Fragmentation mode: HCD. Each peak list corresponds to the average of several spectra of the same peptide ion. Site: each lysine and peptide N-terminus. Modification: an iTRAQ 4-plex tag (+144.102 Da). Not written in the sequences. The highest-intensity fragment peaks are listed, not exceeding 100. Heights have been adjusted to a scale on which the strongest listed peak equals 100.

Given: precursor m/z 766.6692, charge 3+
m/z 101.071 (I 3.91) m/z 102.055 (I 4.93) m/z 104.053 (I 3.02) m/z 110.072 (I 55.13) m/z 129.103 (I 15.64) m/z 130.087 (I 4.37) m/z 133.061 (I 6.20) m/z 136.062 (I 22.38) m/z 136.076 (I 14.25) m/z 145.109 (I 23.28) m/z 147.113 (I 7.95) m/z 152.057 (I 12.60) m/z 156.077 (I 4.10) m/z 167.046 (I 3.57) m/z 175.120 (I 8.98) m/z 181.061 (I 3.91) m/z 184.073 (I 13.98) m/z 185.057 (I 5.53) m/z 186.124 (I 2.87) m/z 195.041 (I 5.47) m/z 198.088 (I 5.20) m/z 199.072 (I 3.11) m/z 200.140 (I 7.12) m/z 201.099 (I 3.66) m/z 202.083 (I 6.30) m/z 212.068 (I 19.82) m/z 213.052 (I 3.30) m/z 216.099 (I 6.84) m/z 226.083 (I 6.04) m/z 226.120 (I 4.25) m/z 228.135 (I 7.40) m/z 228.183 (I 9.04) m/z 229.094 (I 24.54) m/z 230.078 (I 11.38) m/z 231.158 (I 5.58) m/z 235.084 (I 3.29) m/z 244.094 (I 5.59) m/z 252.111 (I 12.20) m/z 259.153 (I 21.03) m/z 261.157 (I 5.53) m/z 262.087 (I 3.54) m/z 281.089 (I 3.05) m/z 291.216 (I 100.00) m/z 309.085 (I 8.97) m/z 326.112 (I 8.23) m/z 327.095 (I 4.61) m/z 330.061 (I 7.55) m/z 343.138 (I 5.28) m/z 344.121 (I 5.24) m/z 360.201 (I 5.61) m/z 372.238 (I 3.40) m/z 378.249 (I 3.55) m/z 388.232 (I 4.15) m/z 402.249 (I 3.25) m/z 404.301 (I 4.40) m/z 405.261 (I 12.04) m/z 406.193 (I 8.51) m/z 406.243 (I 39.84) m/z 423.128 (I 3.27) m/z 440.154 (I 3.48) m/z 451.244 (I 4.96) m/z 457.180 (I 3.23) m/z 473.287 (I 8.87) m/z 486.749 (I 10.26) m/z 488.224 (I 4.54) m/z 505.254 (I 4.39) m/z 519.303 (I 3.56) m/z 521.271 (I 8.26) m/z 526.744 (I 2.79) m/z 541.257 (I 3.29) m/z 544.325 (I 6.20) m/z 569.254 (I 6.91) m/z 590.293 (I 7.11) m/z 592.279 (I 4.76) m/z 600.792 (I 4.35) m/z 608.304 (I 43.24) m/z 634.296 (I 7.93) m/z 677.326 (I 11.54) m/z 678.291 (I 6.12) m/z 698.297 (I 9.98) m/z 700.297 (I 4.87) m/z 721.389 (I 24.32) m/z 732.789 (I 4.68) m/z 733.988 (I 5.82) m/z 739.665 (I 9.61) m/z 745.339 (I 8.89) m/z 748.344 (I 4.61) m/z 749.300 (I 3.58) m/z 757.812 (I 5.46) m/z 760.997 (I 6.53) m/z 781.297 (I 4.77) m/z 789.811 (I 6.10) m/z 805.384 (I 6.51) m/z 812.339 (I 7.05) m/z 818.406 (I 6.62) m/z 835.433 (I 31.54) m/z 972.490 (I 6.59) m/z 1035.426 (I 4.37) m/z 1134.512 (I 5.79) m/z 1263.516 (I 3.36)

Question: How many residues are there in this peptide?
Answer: The peptide is 17 residues long.

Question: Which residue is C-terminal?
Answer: Lysine, written K.

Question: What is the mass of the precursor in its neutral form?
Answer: 2296.986 Da, found by subtracting 1.00728 from the m/z and multiplying the difference by 3.

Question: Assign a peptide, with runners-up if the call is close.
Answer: NM(ox)YENNGDNNHNISDDK
How sure: 99%

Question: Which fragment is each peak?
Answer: 291.216 y1, 110.072 H immonium, 608.304 y4, 406.243 y2, 835.433 y6, 229.094 NN internal, 721.389 y5, 145.109 tag ion, 259.153 b1, 136.076 Y immonium, 252.111 NH internal, 230.078 DN internal, 486.749 y7^2+, 698.297 b4, 745.339 parent-64^3+, 406.193 b2, 521.271 y3, 634.296 b4-64, 228.135 NI internal, 200.140 NI-28 internal, 590.293 y4-18, 812.339 b5, 569.254 b3, 216.099 EN-28 internal, 818.406 y6-17, 972.490 y7, 760.997 parent-17^3+, 202.083 DN-28 internal, 226.083 EN-18 internal, 244.094 EN internal, 231.158 a1, 344.121 DNN internal, 102.055 E immonium, 592.279 y9-17^2+, 748.344 b5-64, 505.254 b3-64, 600.792 y9^2+, 388.232 y2-18, 201.099 NN-28 internal, 440.154 M(ox)YE internal, 541.257 a3, 104.053 M immonium